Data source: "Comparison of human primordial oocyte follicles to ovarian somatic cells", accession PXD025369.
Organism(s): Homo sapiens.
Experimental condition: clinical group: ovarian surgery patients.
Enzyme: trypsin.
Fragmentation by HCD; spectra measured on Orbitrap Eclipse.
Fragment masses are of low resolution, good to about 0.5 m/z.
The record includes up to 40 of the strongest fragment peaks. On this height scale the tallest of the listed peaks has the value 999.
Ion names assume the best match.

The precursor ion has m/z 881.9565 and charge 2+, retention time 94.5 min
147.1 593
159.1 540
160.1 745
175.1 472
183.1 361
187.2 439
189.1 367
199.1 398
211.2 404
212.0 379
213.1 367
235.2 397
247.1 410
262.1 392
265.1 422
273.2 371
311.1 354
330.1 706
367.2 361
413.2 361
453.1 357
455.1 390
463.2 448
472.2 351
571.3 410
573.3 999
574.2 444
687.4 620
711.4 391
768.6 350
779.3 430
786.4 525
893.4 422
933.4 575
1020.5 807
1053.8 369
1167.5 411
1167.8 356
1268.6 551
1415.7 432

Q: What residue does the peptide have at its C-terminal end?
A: The residue is lysine (K).

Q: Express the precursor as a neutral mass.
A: Take the m/z, subtract 1.00728, multiply what remains by 2, and you get 1761.898 Da.

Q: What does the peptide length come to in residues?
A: 15 residues long.

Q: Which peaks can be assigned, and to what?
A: y1 at 147.1, b2 at 235.2, b3-18 at 330.1, y5 at 573.3, y5 isotope at 574.2, y6 at 687.4, y7 at 786.4, y8 at 933.4, y9 at 1020.5, y10 at 1167.5, y11 at 1268.6, y12 at 1415.7

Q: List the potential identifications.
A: FSIFTFSFVNPTVEK [0.99]

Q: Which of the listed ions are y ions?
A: y1, y5, y6, y7, y8, y9, y10, y11 and y12.